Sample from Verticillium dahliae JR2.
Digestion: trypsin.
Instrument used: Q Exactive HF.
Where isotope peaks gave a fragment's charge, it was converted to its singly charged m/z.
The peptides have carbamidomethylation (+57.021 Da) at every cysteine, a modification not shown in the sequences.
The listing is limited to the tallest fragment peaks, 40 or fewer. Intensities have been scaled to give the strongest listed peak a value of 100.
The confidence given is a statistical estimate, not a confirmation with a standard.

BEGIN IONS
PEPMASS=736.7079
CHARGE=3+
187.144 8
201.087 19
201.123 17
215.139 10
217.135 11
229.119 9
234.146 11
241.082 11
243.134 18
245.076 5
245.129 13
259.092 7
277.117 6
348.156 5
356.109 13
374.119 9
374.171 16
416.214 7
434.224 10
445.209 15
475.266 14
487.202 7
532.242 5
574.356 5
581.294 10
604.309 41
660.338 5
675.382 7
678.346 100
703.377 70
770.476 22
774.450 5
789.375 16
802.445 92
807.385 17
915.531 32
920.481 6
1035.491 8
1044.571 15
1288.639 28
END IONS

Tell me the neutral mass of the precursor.
In daltons, 2207.102, from (m/z − 1.00728) × 3.

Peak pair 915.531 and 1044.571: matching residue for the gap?
Between the peaks lies a gap of 129.040, matching glutamate (E), for which the residue mass is 129.043.

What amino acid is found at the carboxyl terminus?
The residue is lysine (K).

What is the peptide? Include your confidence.
[Gln->pyro-Glu]-QLLHEVVIEEDLEPFEASK (confidence 99%)

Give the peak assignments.
201.087  EA internal
201.123  EV-CO internal
215.139  IE-CO internal
217.135  PF-CO internal
229.119  EV internal
234.146  y2
241.082  EE-H2O internal
243.134  IE internal
245.076  ED internal
245.129  PF internal
259.092  EE internal
277.117  FE internal
348.156  FEA internal
356.109  EED-H2O internal
374.119  EED internal
374.171  EPF internal
416.214  y4-H2O
434.224  y4
445.209  PFEA internal
475.266  b4
487.202  IEED internal
532.242  PFEAS internal
581.294  y5
604.309  b5
660.338  y6-H2O
675.382  a6
678.346  y6
703.377  b6
774.450  a7
789.375  y7-H2O
802.445  b7
807.385  y7
915.531  b8
920.481  y8
1035.491  y9
1044.571  b9
1288.639  b11

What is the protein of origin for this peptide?
Fatty acid synthase subunit alpha (BJF96_g3445, A0AA45ANV7), residues 1091 to 1109; it is shared, with other genes numbering 1.

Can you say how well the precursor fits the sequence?
The calculated value is m/z 736.7072, and the resulting error is +0.9 ppm.

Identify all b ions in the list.
b4, b5, b6, b7, b8, b9 and b11.

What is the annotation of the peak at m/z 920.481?
What appears at m/z 920.481 is y8, namely the last 8 residues (LEPFEASK), charge 1+.